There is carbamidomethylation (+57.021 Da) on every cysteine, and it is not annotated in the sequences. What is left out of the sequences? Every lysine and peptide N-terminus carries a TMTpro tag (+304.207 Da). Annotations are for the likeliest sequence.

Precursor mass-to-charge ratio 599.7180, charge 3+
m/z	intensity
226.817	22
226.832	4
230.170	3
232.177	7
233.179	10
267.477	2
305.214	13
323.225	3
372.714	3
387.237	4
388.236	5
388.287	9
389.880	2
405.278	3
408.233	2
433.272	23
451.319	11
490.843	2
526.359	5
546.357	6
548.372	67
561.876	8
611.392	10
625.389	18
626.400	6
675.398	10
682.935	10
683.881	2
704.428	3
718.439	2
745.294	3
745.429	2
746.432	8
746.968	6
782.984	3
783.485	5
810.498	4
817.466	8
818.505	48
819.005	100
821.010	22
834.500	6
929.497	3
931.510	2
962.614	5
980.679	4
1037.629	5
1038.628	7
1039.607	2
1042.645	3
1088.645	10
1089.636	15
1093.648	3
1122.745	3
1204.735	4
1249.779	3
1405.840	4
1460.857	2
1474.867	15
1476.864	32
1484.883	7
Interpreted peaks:
* 305.214 = intact tag
* 405.278 = a1
* 433.272 = b1
* 451.319 = y1
* 490.843 = y3^2
* 526.359 = y4^2
* 546.357 = b2
* 548.372 = y2
* 561.876 = y5^2
* 625.389 = b6^2
* 626.400 = y6^2
* 675.398 = b3
* 682.935 = y7^2
* 704.428 = int EAAK
* 718.439 = a4
* 746.432 = b4
* 817.466 = b5
* 980.679 = y3
* 1122.745 = y5
* 1249.779 = b6
Sequences that fit: {"QIEAAKPK": 0.99}
Mods: only the fixed ones
Monoisotopic mass: 1796.1342 Da
Explained intensity: 35%
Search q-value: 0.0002
Residues whose order the peaks leave open: none

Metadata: The enzyme used for digestion was trypsin. Recorded on Orbitrap Fusion Lumos.